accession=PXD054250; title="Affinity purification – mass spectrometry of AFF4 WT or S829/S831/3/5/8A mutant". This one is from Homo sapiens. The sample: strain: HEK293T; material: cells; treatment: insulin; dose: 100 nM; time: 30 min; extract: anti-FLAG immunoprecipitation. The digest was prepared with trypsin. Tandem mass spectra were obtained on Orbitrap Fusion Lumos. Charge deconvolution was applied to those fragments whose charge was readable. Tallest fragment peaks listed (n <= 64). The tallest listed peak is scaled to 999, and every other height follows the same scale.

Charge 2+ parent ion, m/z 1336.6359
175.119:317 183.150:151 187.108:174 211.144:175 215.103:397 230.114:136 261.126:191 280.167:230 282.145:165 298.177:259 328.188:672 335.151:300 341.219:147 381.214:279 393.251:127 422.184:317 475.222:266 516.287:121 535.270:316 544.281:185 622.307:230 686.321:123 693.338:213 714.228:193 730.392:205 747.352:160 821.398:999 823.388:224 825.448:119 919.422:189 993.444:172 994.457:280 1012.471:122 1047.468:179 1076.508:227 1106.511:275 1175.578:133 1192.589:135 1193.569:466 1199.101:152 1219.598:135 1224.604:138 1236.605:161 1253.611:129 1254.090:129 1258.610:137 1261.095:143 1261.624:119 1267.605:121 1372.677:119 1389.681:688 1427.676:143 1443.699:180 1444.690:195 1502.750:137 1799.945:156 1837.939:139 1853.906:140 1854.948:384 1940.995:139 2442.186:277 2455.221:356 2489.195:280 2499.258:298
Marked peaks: 175.119 (y1 +R), 335.151 (y2 +C(cam)), 422.184 (y3 +S), 535.270 (y4 +I), 622.307 (y5 +S), 693.338 (y6 +A), 821.398 (y7 +Q), 993.444 (y9 +GD), 1106.511 (y10 +L), 1193.569 (y11 +S), 1389.681 (y13 +PV), 1502.750 (y14 +L), 1799.945 (y17 +PLS), 215.103 (b2 +DV), 1372.677 (y13-17), 1219.598 (y22-18^2), 187.108 (a2), 280.167 (int. PLS-18), 298.177 (int. PLS)
Proposed peptide: DVVM(ox)TQT(ph)PLSLPVSLGDQASISC(cam)R isolated at M+2 (medium, 75%); or DVVM(ox)T(ph)QTPLSLPVSLGDQASISC(cam)R isolated at M+2 (very low, 25%)
These differ only in where the modification sits.
Neutral mass: 2671.257 Da (M+2 peak)